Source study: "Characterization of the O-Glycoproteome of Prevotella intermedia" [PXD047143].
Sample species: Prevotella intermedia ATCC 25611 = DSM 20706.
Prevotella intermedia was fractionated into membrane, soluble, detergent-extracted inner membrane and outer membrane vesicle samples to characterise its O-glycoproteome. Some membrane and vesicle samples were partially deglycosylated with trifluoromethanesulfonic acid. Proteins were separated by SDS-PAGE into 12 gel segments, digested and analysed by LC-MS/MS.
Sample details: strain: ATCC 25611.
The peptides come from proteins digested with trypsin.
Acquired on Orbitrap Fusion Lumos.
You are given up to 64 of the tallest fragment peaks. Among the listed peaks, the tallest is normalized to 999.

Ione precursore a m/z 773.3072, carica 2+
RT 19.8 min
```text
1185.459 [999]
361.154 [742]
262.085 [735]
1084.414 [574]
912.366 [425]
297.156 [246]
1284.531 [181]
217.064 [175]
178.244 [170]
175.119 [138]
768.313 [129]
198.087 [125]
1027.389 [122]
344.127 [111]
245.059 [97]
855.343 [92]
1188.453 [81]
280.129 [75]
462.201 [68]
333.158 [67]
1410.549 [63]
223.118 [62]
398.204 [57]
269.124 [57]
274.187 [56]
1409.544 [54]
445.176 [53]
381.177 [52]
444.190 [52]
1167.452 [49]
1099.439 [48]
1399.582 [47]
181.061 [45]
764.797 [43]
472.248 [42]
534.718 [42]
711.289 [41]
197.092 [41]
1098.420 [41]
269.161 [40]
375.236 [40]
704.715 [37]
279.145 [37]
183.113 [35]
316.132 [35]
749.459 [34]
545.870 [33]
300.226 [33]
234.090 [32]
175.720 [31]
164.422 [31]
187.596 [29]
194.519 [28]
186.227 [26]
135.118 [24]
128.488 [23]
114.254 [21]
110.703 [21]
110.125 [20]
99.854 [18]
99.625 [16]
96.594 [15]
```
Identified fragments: 1185.459: y_11; 361.154: b_3; 262.085: b_2; 1084.414: y_10; 912.366: y_8; 297.156: b_3-CH4SO; 1284.531: y_12; 175.119: y_1; 768.313: y_6; 198.087: b_2-CH4SO; 1027.389: y_9; 344.127: b_3-NH3; 245.059: b_2-NH3; 855.343: y_7; 462.201: b_4; 333.158: a_3; 398.204: b_4-CH4SO; 274.187: y_2; 445.176: b_4-NH3; 444.190: b_4-H2O; 1167.452: y_11-H2O; 764.797: precursor-NH3^2; 472.248: y_4-NH3; 711.289: y_5; 375.236: y_3; 234.090: a_2
Candidate sequences:
- M[Oxidation]NVTGDGSGC[Cysteinyl]NTVR, 0.90
Chemical formula: C56H96N20O25S3
Calculated mass: 1544.6018 Da
Precursor error: -1.2 ppm
Matched intensity: 76%
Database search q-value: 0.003
Measured neutral mass: 1544.600 Da
Order not fixed by the main ion series: M1-N2, C10-N11